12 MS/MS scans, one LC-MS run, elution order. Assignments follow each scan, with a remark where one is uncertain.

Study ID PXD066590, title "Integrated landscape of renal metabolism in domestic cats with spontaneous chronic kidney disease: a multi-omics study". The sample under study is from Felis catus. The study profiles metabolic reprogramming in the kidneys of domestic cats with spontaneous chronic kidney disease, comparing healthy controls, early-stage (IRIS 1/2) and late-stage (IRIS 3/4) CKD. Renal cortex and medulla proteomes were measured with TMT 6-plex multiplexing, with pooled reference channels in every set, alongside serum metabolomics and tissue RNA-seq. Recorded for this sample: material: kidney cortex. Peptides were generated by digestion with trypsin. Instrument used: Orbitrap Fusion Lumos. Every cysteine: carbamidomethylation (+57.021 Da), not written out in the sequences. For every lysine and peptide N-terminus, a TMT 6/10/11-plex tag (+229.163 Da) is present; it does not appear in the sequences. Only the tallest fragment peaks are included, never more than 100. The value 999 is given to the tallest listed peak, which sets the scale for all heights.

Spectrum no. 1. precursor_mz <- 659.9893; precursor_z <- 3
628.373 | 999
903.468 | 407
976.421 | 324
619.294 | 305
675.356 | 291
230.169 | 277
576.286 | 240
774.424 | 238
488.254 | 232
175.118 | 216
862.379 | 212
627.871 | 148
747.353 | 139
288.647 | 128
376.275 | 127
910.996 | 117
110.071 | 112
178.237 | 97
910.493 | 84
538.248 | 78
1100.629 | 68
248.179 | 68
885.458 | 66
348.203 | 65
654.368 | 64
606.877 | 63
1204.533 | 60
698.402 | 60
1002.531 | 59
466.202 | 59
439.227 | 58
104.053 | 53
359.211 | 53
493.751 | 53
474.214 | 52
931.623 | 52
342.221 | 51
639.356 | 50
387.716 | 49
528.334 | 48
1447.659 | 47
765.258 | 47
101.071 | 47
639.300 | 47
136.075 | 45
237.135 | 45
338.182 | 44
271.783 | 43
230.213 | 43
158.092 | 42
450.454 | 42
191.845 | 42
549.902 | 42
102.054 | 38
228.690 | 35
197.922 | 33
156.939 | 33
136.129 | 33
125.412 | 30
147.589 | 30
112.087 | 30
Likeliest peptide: EEMQN(+0.98)NVEVVHTYR, probability 95%
Monoisotopic mass: 1976.9465 Da
Matched intensity: 56%
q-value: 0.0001
Taxon: Felis catus
Observed mass: 1976.946 Da
Ion assignments: 903.468 is y7, 976.421 is b6, 619.294 is b3, 675.356 is y5, 230.169 is whole tag, 576.286 is y4, 774.424 is y6, 488.254 is b2, 175.118 is y1, 862.379 is b5, 747.353 is b4, 288.647 is y4++, 110.071 is imm H, 885.458 is y7-H2O, 1204.533 is b8, 1002.531 is y8, 439.227 is y3, 104.053 is imm M, 359.211 is b1, 387.716 is y6++, 101.071 is imm Q, 136.075 is imm Y, 237.135 is internal VH, 338.182 is y2, 158.092 is y1-NH3, 102.054 is imm E, 112.087 is imm R-NH3

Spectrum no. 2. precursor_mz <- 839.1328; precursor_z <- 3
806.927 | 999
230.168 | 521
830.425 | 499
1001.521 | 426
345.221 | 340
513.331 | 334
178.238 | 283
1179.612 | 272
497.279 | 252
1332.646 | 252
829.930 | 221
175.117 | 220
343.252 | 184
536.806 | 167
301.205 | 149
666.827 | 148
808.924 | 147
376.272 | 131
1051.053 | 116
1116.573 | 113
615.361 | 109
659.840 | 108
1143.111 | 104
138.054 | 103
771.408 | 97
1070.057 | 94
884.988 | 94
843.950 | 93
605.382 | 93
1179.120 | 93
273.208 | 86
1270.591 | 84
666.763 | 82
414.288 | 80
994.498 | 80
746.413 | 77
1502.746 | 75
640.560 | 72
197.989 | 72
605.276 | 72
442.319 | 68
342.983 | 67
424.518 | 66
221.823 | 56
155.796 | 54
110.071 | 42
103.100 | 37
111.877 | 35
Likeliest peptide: AISNMPVEKEESLDHK isolated at M+1, probability 85%
Monoisotopic mass: 2513.3768 Da
Matched intensity: 29%
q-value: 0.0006
Taxon: Felis catus
Observed mass: 2514.377 Da (M+1 peak)
Ion assignments: 230.168 is whole tag, 1001.521 is b14++, 513.331 is y2, 301.205 is b1, 376.272 is y1, 1051.053 is y14++, 615.361 is b4, 1070.057 is b15++, 884.988 is y11++, 843.950 is b11++, 273.208 is a1, 414.288 is b2, 110.071 is imm H

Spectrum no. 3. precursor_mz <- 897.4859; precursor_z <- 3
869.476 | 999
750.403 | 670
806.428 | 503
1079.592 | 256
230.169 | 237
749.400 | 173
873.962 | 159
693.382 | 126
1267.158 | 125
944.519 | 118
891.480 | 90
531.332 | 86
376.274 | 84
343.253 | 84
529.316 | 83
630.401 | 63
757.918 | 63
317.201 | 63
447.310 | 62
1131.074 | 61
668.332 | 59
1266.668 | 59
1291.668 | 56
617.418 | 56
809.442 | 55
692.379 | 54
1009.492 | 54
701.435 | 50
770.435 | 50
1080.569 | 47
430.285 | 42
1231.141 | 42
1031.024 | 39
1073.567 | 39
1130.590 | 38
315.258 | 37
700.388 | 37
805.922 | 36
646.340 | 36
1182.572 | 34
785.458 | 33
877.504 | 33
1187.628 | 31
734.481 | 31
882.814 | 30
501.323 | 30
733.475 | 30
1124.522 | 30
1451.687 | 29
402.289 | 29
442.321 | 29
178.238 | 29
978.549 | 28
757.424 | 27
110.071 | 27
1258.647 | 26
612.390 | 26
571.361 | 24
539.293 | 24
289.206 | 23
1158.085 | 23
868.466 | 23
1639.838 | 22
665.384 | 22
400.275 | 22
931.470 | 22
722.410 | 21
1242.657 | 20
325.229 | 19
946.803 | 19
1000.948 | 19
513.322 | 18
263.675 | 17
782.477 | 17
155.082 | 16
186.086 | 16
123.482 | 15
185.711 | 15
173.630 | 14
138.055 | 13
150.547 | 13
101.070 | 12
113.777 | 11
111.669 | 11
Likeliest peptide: SITVAQDEGIRPN(+0.98)TTMEGLAK, probability 98%
Monoisotopic mass: 2689.4362 Da
Matched intensity: 42%
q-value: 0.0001
Taxon: Felis catus
Observed mass: 2689.436 Da
Ion assignments: 806.428 is b13++, 1079.592 is y8, 230.169 is whole tag, 873.962 is y14++, 944.519 is b7, 891.480 is precursor-H2O+++, 531.332 is b3, 376.274 is y1, 630.401 is b4, 317.201 is b1, 447.310 is y2, 1131.074 is y19++, 1291.668 is y10, 617.418 is y4, 809.442 is y13++, 701.435 is b5, 1080.569 is y18++, 430.285 is b2, 1031.024 is y17++, 1073.567 is b8, 1130.590 is b9, 700.388 is b11++, 646.340 is y10++, 877.504 is y6, 1187.628 is y20++, 402.289 is a2, 978.549 is y7, 612.390 is b4-H2O, 289.206 is a1, 1158.085 is b20++, 931.470 is y15++, 513.322 is b3-H2O, 101.070 is imm Q

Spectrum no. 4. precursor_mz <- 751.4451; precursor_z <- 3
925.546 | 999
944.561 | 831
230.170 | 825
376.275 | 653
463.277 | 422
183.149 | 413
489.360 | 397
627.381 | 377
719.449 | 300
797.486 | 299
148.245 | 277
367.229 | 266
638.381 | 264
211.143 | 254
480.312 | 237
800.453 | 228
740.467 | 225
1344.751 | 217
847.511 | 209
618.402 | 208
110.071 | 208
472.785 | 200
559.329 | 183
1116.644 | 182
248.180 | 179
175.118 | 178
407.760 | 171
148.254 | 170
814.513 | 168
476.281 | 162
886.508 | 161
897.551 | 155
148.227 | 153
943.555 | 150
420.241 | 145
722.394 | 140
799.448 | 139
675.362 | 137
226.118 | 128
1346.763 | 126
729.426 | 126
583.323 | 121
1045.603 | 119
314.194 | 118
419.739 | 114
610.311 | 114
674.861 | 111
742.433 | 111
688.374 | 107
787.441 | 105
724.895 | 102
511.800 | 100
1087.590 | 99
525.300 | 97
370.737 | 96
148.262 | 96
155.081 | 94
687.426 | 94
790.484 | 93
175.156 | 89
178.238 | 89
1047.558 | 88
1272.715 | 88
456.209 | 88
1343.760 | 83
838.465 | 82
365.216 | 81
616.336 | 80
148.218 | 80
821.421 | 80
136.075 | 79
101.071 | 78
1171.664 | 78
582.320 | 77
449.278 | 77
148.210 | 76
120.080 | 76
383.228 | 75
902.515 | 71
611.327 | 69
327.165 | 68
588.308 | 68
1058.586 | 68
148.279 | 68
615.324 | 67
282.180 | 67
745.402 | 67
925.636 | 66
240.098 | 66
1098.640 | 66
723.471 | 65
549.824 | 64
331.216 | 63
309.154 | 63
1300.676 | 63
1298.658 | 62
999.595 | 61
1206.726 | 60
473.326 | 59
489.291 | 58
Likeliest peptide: HLFLGQPIATPGATEIK isolated at M+1, probability 99%
Monoisotopic mass: 2250.3142 Da
Matched intensity: 57%
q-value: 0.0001
Taxon: Felis catus
Observed mass: 2251.313 Da (M+1 peak)
Ion assignments: 925.546 is b6, 944.561 is y7, 230.170 is whole tag, 376.275 is y1, 463.277 is b6++, 183.149 is internal PI-CO, 489.360 is y2, 627.381 is b3, 719.449 is y4, 797.486 is b5, 367.229 is b1, 211.143 is internal PI, 480.312 is b2, 740.467 is b4, 847.511 is y6, 618.402 is y3, 110.071 is imm H, 472.785 is y7++, 1116.644 is y9, 886.508 is y15++, 897.551 is a6, 226.118 is internal QP, 1045.603 is y8, 314.194 is b3++, 511.800 is b7++, 370.737 is b4++, 155.081 is internal PG, 790.484 is y5, 456.209 is internal PGATE, 101.071 is imm Q, 120.080 is imm F, 383.228 is internal PIAT, 327.165 is internal ATPG, 282.180 is internal PIA, 1098.640 is y9-H2O, 549.824 is y9-H2O++, 1206.726 is b9

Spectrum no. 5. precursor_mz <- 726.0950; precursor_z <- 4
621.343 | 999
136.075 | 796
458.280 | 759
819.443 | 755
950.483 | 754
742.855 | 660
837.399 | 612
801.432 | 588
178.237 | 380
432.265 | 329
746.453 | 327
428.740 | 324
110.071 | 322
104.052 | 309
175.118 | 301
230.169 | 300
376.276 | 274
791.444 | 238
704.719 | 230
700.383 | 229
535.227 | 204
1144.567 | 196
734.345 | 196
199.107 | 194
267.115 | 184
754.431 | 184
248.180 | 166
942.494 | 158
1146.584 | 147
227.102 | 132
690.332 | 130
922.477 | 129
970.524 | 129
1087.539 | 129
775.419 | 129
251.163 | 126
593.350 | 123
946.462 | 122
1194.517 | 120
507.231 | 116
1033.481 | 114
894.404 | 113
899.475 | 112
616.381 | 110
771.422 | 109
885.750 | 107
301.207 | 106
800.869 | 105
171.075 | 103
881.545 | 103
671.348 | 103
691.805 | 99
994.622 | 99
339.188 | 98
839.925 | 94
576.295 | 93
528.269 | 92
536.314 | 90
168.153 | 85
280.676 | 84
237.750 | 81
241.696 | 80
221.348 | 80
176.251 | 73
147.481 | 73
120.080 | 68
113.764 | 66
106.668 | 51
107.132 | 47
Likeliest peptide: VEYPTMYSTDPENGHLFNCIQR isolated at M+1, probability 99%
Monoisotopic mass: 2899.3472 Da
Matched intensity: 61%
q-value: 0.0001
Taxon: Felis catus
Observed mass: 2900.351 Da (M+1 peak)
Ion assignments: 621.343 is b3, 136.075 is imm Y, 458.280 is b2, 819.443 is b5, 950.483 is b6, 742.855 is y12++, 837.399 is y6, 801.432 is b5-H2O, 110.071 is imm H, 104.052 is imm M, 175.118 is y1, 230.169 is whole tag, 791.444 is a5, 700.383 is b4-H2O, 535.227 is internal PENGH, 1144.567 is y9, 734.345 is y12-NH3++, 199.107 is internal PT, 227.102 is internal PE, 690.332 is y5, 1087.539 is y8, 593.350 is a3, 894.404 is y15++, 576.295 is y4, 120.080 is imm F

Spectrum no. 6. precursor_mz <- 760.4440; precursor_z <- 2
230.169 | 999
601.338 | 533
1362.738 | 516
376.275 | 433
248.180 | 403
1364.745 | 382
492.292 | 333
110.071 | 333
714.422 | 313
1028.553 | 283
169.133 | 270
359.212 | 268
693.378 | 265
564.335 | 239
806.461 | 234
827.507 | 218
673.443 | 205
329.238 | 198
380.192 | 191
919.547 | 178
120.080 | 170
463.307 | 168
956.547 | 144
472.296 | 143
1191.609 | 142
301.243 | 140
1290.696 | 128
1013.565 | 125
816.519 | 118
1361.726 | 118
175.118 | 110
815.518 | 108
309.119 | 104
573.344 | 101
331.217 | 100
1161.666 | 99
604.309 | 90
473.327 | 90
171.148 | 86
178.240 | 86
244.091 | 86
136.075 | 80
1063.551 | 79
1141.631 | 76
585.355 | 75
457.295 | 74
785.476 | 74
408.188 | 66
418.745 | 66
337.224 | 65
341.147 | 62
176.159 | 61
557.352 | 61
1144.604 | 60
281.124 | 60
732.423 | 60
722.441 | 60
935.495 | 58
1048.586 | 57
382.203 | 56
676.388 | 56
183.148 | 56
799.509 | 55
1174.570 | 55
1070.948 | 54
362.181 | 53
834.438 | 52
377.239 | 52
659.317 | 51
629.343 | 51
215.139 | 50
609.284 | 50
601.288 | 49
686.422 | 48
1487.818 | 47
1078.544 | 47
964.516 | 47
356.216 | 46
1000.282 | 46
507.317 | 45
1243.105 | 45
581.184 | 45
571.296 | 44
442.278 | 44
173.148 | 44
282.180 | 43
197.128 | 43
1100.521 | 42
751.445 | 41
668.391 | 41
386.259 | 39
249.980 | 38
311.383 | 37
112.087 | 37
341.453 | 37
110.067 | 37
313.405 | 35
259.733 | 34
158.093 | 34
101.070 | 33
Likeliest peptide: ELEIIEGMK, probability 99%
Monoisotopic mass: 1518.8733 Da
Matched intensity: 38%
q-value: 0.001
Taxon: Felis catus
Observed mass: 1518.873 Da
Peptide ends: one end was not made by the enzyme
Ion assignments: 230.169 is whole tag, 601.338 is b3, 376.275 is y1, 714.422 is b4, 359.212 is b1, 693.378 is y4, 564.335 is y3, 806.461 is y5, 827.507 is b5, 919.547 is y6, 956.547 is b6, 472.296 is b2, 1013.565 is b7, 573.344 is a3, 331.217 is a1, 1161.666 is y8, 1144.604 is b8, 1048.586 is y7, 799.509 is a5, 686.422 is a4, 356.216 is internal LEI, 507.317 is y2

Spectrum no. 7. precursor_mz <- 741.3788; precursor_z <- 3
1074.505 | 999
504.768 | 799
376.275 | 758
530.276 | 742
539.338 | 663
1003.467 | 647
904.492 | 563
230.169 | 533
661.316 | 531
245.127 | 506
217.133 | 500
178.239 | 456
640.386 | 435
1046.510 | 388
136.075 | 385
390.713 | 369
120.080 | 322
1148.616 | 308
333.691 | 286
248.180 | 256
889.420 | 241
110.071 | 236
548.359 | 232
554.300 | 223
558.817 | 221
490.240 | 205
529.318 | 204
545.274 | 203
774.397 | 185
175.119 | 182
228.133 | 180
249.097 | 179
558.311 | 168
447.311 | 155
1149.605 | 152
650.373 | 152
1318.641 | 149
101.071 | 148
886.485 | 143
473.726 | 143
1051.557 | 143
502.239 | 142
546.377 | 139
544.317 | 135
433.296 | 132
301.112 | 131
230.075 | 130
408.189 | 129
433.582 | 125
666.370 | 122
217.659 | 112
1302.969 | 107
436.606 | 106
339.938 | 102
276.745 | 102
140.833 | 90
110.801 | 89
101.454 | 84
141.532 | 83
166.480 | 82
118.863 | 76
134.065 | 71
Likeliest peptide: GQN(+0.98)MLDGGAPFYTTYK, probability 85%; or GQ(+0.98)NMLDGGAPFYTTYK, probability 15%
The fragments leave the site open.
Monoisotopic mass: 2221.1131 Da
Matched intensity: 57%
Taxon: Felis catus
Observed mass: 2221.115 Da
Ion assignments under the best match: 1074.505 is b9, 376.275 is y1, 530.276 is b3, 539.338 is y2, 1003.467 is b8, 904.492 is y5, 230.169 is whole tag, 661.316 is b4, 245.127 is internal PF, 217.133 is internal PF-CO, 640.386 is y3, 1046.510 is a9, 136.075 is imm Y, 120.080 is imm F, 1148.616 is y7, 889.420 is b6, 774.397 is b5, 101.071 is imm Q, 886.485 is y5-H2O, 1051.557 is y6, 301.112 is internal DGGA, 230.075 is internal DGG, 408.189 is internal PFY

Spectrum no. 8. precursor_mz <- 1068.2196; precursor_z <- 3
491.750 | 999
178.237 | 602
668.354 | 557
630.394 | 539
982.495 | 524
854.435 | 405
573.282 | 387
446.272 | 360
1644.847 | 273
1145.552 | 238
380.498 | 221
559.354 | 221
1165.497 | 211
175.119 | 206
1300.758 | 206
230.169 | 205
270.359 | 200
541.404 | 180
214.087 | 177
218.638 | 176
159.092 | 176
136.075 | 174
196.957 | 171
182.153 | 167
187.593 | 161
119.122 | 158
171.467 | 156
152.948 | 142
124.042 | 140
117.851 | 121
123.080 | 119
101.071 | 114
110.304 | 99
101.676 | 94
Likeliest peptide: HTEAWQYLGTTQAENEQELLAISALR isolated at M+1, probability 90%
Monoisotopic mass: 3200.6305 Da
Matched intensity: 57%
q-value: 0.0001
Taxon: Felis catus
Observed mass: 3201.637 Da (M+1 peak)
Ion assignments: 491.750 is b6++, 668.354 is b4, 630.394 is y6, 982.495 is b6, 854.435 is b5, 573.282 is b7++, 446.272 is y4, 1145.552 is b7, 559.354 is y5, 175.119 is y1, 230.169 is whole tag, 159.092 is imm W, 136.075 is imm Y, 101.071 is imm Q

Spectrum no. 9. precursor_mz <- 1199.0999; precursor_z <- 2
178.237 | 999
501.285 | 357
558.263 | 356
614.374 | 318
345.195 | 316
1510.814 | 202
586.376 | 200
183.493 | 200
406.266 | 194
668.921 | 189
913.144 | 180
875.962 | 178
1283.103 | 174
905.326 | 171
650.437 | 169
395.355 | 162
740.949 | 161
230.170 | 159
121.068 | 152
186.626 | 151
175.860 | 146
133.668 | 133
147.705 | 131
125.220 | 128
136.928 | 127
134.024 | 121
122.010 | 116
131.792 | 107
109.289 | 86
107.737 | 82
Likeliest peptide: DVGLPLCQALVEAEN(+0.98)GNPDR, probability 60%
Observed mass: 2396.185 Da
Ion assignments: 501.285 is b3, 558.263 is y5, 614.374 is b4, 345.195 is b1, 586.376 is a4, 230.170 is whole tag

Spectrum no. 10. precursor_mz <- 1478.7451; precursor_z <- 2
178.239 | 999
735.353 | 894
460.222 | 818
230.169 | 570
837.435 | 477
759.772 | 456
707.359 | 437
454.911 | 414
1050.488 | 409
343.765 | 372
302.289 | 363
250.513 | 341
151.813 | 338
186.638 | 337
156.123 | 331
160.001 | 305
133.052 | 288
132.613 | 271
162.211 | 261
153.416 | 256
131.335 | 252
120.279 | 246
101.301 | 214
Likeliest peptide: DDQFLSDGQLLPDNFIAACTEK isolated at M+1, probability 60%
Observed mass: 2955.476 Da (M+1 peak)
Ion assignments: 735.353 is b4, 460.222 is b2, 230.169 is whole tag, 837.435 is y5, 707.359 is a4, 1050.488 is b7

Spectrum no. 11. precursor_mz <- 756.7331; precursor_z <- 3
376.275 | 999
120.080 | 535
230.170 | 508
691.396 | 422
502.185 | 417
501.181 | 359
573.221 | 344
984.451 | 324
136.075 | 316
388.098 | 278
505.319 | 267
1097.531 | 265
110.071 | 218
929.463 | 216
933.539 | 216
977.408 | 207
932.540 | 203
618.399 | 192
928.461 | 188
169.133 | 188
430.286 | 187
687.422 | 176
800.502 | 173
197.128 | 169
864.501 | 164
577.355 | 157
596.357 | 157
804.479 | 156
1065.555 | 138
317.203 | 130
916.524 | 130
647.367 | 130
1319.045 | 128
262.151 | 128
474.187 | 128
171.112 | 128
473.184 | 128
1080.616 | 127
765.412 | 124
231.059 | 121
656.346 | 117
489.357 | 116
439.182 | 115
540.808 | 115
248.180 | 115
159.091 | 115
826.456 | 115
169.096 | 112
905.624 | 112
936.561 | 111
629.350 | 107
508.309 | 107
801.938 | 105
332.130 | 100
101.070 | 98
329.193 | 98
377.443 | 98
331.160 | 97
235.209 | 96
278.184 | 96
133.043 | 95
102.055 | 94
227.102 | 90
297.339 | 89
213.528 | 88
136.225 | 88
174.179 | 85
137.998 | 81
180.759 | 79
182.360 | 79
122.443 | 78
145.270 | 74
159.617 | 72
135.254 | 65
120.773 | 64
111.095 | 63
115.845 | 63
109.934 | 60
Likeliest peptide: SLFNIQFLM(+15.99)YEEMK isolated at M+1, probability 98%
Monoisotopic mass: 2266.1783 Da
Matched intensity: 34%
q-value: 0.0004
Taxon: Felis catus
Observed mass: 2267.177 Da (M+1 peak)
Ion assignments: 376.275 is y1, 120.080 is imm F, 230.170 is whole tag, 691.396 is b4, 136.075 is imm Y, 929.463 is y5 isotope, 933.539 is b6 isotope, 932.540 is b6, 928.461 is y5, 430.286 is b2, 577.355 is b3, 804.479 is b5, 317.203 is b1, 101.070 is imm Q, 102.055 is imm E

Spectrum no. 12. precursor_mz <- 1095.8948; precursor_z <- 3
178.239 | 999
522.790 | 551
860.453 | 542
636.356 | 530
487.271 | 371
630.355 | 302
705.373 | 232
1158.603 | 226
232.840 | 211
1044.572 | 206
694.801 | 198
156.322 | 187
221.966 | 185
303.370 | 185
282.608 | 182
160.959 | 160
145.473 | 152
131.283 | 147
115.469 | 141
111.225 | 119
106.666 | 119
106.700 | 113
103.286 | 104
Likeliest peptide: LGTTEELANLAAFLCSDYASWIN(+0.98)GAVIR, probability 60%
Observed mass: 3284.663 Da
Ion assignments: 860.453 is b6, 630.355 is y6, 1158.603 is b9, 1044.572 is b8